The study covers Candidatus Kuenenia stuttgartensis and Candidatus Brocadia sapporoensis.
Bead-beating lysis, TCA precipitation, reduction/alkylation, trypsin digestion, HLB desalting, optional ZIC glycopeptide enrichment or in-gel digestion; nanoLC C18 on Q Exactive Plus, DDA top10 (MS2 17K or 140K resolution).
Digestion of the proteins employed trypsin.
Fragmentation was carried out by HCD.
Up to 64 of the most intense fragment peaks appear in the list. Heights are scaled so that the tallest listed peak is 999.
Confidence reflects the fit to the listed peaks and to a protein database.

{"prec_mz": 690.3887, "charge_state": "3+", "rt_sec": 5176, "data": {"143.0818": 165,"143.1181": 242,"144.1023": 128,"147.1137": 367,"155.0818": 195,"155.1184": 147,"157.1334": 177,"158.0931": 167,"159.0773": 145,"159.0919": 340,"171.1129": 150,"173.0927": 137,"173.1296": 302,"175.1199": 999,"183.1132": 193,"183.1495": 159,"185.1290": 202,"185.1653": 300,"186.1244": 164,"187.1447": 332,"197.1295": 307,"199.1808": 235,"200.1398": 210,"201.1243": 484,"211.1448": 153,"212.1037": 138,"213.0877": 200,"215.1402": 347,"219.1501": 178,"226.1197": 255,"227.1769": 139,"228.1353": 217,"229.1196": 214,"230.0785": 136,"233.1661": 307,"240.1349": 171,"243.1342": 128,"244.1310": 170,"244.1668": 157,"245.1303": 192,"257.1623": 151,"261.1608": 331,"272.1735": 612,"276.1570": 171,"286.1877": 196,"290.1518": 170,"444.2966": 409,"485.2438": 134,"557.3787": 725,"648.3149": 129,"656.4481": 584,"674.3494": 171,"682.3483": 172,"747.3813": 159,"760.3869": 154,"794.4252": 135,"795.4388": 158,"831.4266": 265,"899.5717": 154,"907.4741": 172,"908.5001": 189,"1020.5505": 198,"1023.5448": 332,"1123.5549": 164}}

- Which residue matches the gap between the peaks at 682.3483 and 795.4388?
  They sit 113.0905 apart, and that matches leucine or isoleucine (L/I) (residue mass 113.0841).

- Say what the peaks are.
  {"y1 +R": 175.1199, "y4 +GLV": 444.2966, "y5 +L": 557.3787, "y6 +V": 656.4481, "y8 +DK": 899.5717, "b6": 682.3483, "b7 +I": 795.4388, "b9 +LD": 1023.5448, "y1-NH3": 158.0931, "y2-NH3": 257.1623}

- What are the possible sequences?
  GMHRVTILDM[+15.9949]DKVLGLVR
How sure: 99%

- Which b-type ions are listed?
  b6, b7 and b9.

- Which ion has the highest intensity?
  m/z 175.1199 represents y1, namely the last residue (R), charge 1+.